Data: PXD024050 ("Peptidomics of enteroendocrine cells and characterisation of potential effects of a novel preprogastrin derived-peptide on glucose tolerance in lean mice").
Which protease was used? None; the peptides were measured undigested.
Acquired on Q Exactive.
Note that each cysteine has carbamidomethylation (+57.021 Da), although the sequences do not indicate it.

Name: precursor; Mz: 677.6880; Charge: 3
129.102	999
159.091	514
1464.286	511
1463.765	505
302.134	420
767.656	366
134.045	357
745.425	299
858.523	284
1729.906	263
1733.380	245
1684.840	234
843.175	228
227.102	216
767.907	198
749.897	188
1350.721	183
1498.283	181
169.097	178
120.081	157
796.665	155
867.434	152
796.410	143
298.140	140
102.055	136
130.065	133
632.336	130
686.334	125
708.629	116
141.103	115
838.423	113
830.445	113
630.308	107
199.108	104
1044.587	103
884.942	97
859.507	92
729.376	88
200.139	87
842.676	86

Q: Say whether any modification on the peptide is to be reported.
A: No, none.

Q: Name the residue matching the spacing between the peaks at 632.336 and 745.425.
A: The gap equals 113.089 and corresponds to leucine or isoleucine (L/I), which has a residue mass of 113.084.

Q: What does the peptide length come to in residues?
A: 17 amino acid residues.

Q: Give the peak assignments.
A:
- 102.055: E immonium
- 120.081: F immonium
- 134.045: y(1)
- 159.091: W immonium
- 298.140: int(EAP)
- 302.134: y(3)
- 630.308: y(6)
- 632.336: b(5)
- 729.376: y(7)
- 745.425: b(6)
- 1044.587: b(8)
- 1729.906: b(14)

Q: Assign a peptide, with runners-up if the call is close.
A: KFLQDILWEEVKEAPAD - 0.99

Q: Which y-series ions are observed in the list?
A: y1, y3, y6 and y7.

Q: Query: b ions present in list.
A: b5, b6, b8 and b14.

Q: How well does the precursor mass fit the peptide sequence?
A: With a calculated m/z of 677.6860, the error comes to +3.0 ppm.

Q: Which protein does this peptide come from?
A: Appetite-regulating hormone (Ghrl, Q9EQX0), residues 100 to 116.